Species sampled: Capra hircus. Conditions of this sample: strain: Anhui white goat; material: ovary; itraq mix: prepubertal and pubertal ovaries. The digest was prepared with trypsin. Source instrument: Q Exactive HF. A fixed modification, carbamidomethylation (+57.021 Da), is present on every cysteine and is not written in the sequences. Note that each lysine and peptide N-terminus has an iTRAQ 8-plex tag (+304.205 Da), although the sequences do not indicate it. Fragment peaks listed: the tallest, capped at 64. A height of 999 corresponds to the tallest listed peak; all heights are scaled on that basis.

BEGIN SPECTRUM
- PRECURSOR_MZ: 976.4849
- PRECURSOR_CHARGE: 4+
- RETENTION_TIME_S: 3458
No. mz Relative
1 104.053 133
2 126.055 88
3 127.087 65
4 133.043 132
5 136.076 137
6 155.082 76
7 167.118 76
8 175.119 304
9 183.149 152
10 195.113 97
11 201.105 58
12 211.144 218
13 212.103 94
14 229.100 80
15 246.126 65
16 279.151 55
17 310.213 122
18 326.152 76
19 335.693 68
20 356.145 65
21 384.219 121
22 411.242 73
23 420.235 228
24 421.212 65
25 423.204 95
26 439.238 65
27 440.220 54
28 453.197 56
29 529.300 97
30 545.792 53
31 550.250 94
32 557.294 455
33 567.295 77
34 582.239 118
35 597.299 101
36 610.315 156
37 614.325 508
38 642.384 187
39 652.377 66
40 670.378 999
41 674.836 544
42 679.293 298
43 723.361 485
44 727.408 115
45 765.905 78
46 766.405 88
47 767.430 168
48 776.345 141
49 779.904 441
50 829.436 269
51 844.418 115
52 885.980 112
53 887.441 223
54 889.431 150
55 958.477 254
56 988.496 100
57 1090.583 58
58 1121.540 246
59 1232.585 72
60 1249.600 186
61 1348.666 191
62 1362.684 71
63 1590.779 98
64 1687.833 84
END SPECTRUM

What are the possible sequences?
1) DHLPPPEEEPLVLMCGPPPMIQYACLPNLDR	0.99

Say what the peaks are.
- b3+, 670.378
- b9++, 674.836
- y5+, 614.325
- b10++, 723.361
- b2+, 557.294
- b11++, 779.904
- y1+, 175.119
- int(PPPEEE), 679.293
- b12++, 829.436
- y8+, 958.477
- y9+, 1121.540
- b1+, 420.235
- y7+, 887.441
- int(LP), 211.144
- b9+, 1348.666
- a3+, 642.384
- y10+, 1249.600
- b4+, 767.430
- b8++, 610.315
- int(LP-CO), 183.149
- imm Y, 136.076
- imm M, 104.053
- imm C(cam), 133.043
- int(PLV), 310.213
- b4++, 384.219
- int(PPEEE), 582.239
- y6+, 727.408
- y14++, 844.418
- b13++, 885.980
- y5-NH3+, 597.299
- y13+, 1590.779
- a2+, 529.300
- int(PP), 195.113
- int(PPPM), 423.204
- int(PPPEE), 550.250
- int(PN), 212.103
- y14+, 1687.833
- int(PM), 229.100
- int(PPMIQ), 567.295
- int(GP), 155.082
- int(PP-CO), 167.118
- int(PPM), 326.152
- y10-NH3+, 1232.585
- y11+, 1362.684
- b3++, 335.693
- b3-H2O+, 652.377
- int(PEE), 356.145
- int(PPMI), 439.238
- int(GP-CO), 127.087
- b7+, 1090.583
- int(PM-CO), 201.105
- int(PPEE), 453.197
- b2++, 279.151
- b7++, 545.792

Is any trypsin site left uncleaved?
None present.

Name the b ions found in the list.
b1, b2, b3, b4, b7, b8, b9, b10, b11, b12 and b13.